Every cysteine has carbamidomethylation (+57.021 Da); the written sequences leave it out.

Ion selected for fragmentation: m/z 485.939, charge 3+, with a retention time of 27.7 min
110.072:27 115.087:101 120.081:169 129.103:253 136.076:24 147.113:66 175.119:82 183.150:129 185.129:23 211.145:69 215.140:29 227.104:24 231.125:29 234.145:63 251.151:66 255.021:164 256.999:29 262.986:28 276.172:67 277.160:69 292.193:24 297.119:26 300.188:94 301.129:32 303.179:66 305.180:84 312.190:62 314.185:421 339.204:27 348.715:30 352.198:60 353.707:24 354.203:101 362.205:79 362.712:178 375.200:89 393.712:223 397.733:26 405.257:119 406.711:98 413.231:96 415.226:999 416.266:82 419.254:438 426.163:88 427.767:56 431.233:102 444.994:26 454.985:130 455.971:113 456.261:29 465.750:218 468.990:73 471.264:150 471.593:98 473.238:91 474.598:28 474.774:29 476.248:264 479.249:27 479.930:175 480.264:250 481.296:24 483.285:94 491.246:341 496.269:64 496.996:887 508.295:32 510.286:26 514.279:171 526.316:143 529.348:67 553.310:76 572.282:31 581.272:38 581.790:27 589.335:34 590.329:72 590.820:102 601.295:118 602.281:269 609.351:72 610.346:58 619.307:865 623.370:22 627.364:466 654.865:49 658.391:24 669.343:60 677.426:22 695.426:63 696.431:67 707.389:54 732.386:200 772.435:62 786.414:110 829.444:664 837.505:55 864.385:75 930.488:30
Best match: FKHITPLQEQSK (99%)
Modified residues: none | Theoretical neutral mass: 1454.7882 Da | Explained intensity: 61% | Protein: Peroxisome proliferator-activated receptor gamma (PPARG, P37231) | Measured neutral mass: 1454.795 Da
Marked peaks: 147.113 is y1, 234.145 is y2, 362.205 is y3, 491.246 is y4, 619.307 is y5, 732.386 is y6, 829.444 is y7, 415.226 is y7 2+, 930.488 is y8, 465.750 is y8 2+, 590.820 is y10 2+, 654.865 is y11 2+, 276.172 is b2, 413.231 is b3, 526.316 is b4, 627.364 is b5, 314.185 is b5 2+, 362.712 is b6 2+, 837.505 is b7, 419.254 is b7 2+, 483.285 is b8 2+, 129.103 is y1-H2O, 473.238 is y4-H2O, 601.295 is y5-H2O, 602.281 is y5-NH3, 406.711 is y7-NH3 2+, 609.351 is b5-H2O, 305.180 is b5-H2O 2+, 707.389 is b6-NH3, 353.707 is b6-H2O 2+, 474.774 is b8-NH3 2+, 479.930 is prec-H2O 3+, 480.264 is prec-NH3 3+, 183.150 is internal PL-CO, 211.145 is internal PL, 215.140 is internal IT, 251.151 is internal HI, 339.204 is internal PLQ, 352.198 is internal HIT, 110.072 is Imm-H, 120.081 is Imm-F

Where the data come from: Material from Homo sapiens was analysed. Digest: trypsin. Fragmentation = HCD.